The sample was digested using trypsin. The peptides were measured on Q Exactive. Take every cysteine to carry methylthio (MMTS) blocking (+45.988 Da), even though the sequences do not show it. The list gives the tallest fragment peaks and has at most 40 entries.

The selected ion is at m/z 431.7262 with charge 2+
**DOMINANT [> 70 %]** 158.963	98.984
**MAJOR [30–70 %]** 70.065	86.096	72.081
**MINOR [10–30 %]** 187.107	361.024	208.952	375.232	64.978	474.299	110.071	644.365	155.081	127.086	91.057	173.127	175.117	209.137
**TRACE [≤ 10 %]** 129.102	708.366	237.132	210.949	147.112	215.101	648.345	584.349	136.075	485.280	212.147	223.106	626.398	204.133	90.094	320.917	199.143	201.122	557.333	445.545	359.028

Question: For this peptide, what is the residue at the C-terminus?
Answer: Arginine, R.

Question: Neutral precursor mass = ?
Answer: (m/z − 1.00728) × 2 = 861.438 Da.

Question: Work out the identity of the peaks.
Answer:
ion	m/z
immonium P	70.065
immonium V	72.081
immonium L/I	86.096
a2	127.086
b2	155.081
y1	175.117
y3	375.232
y4	474.299
y5-64	557.333
y6-64	644.365
y6	708.366

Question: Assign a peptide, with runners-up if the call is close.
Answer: GPSM[Oxidation]VLSR
Confidence: almost certain
Alternative assignments: nothing close

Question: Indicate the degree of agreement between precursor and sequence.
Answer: The theoretical value, m/z 431.7262, yields a relative error of 0.0 ppm.

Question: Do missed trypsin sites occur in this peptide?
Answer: It has none.

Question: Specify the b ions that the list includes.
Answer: b2.